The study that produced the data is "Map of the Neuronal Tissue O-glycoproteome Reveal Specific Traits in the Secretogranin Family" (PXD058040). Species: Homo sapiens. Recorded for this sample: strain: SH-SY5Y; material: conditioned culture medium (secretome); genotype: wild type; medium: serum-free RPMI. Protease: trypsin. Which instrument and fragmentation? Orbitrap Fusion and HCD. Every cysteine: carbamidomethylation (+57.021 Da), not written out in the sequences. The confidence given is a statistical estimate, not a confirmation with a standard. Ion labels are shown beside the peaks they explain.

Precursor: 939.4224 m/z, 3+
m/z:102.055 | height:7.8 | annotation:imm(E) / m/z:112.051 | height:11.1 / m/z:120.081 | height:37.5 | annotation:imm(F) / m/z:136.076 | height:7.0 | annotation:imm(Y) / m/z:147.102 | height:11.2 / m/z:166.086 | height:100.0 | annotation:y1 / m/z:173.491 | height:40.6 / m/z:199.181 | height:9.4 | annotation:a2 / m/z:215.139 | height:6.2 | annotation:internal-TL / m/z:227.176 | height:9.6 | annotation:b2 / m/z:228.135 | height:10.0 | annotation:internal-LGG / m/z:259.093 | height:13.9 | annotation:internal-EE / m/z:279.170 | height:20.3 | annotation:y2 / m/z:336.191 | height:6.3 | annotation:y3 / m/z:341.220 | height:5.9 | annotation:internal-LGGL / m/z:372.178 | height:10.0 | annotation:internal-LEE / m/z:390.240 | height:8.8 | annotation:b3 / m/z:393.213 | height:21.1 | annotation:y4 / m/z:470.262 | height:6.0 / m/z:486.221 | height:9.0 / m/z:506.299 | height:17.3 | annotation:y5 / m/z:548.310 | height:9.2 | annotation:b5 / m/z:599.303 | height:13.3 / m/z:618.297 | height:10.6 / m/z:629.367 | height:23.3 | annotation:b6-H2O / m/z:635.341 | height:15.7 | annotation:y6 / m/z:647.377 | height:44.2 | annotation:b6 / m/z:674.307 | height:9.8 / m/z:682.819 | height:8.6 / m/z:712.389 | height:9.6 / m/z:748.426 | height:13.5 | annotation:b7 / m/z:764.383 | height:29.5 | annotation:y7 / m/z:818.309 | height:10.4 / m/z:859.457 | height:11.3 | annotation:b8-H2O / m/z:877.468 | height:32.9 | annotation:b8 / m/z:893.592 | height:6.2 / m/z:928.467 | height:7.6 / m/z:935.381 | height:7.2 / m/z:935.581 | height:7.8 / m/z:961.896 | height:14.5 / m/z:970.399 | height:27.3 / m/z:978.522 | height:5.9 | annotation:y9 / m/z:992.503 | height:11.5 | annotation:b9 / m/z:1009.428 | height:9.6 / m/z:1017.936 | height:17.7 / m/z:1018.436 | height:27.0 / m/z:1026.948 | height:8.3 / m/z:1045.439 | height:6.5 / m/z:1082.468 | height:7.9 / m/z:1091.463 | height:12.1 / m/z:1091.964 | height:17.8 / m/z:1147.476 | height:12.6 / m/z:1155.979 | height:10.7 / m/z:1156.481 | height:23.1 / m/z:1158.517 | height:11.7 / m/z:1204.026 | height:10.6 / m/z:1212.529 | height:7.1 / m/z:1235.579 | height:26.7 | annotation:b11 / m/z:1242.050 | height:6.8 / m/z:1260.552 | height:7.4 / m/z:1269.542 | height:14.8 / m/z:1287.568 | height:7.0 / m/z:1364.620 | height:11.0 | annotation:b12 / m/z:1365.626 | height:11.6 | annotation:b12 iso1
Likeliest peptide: LIYGTVTEDNEEEDDDTLEELGGLF, 99%
Mods: none
Chemical formula: C121H182N26O51
Monoisotopic mass: 2815.2447 Da
Matched intensity: 56%
Bonds covered: 17 of 24
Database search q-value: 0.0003
Source protein: Ribosome biogenesis protein BMS1 homolog (BMS1, Q14692)
Observed mass: 2815.245 Da
Order not fixed by the main ion series: G4-T5, N10-E11, E13-D16, T17-L18